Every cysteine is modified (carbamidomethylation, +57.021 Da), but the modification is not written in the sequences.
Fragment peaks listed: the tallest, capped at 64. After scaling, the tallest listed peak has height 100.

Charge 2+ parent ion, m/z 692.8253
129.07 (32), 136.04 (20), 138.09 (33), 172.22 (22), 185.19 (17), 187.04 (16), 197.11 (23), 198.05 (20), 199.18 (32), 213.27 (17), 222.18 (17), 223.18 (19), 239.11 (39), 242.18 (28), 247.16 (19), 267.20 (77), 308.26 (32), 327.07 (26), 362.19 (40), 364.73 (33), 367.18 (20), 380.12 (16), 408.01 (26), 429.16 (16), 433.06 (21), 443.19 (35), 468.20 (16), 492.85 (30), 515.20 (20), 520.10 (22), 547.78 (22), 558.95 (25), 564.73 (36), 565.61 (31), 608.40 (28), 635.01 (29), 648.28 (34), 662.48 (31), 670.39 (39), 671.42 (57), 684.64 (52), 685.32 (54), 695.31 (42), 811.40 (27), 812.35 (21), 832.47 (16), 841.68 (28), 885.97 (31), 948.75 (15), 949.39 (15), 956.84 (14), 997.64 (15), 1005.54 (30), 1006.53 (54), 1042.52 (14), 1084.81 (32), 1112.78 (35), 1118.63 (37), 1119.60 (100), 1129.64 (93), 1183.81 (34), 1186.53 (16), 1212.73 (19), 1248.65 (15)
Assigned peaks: {"y4": 648.28, "y5": 811.40, "y6": 948.75, "y7": 1005.54, "y8": 1118.63, "b2": 267.20, "b3": 380.12, "y3-NH3": 468.20, "b3-H2O": 362.19, "a2": 239.11, "immonium Y": 136.04}
Hits:
* HEIGHYYFYR (near certain, 99%)
PTMs: none
Intensity explained: 18%
Backbone bonds with an ion: 5 of 9
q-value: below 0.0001
Organism: Mycolicibacterium smegmatis
Measured neutral mass: 1383.636 Da

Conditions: Source species: Mycolicibacterium smegmatis. The peptides result from digestion with trypsin. Tandem mass spectra were obtained on Orbitrap Fusion. Low-resolution MS/MS; allow 0.5 m/z on fragment masses.